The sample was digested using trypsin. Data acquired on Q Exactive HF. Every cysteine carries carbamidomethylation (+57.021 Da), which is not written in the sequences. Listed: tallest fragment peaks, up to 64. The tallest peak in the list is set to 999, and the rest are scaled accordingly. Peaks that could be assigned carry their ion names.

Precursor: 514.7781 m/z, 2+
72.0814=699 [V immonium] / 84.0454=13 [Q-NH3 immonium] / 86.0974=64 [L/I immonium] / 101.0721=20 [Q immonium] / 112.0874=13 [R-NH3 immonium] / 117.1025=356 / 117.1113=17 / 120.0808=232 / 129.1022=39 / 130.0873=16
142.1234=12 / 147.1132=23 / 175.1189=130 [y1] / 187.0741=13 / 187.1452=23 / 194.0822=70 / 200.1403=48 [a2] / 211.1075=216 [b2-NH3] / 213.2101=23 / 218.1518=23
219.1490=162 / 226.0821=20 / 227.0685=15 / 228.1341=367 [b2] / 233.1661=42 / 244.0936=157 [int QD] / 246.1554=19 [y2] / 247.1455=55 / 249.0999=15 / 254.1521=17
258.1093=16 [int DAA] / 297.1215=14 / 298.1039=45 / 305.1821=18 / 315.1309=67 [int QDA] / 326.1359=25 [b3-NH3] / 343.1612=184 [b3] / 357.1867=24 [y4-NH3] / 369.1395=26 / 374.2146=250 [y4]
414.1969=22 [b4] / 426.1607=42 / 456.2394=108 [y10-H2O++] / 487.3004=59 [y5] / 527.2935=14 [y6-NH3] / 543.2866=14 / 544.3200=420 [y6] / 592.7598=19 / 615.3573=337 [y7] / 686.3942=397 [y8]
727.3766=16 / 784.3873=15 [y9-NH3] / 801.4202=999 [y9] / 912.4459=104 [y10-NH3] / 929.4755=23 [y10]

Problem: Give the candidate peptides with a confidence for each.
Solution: VQDAAGIGAAR, probability 99%

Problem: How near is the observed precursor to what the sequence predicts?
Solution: Against the calculated m/z of 514.7778, the error is +0.6 ppm.

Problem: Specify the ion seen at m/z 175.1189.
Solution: That's y1 at m/z 175.1189, in other words the last residue (R), charge 1+.

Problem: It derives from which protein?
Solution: 3-hydroxybenzoate 4-monooxygenase (F6W70_14600, A0AAD3ZYF2, Microbacterium maritypicum), residues 15 to 25 (other genes whose proteins hold it: 3).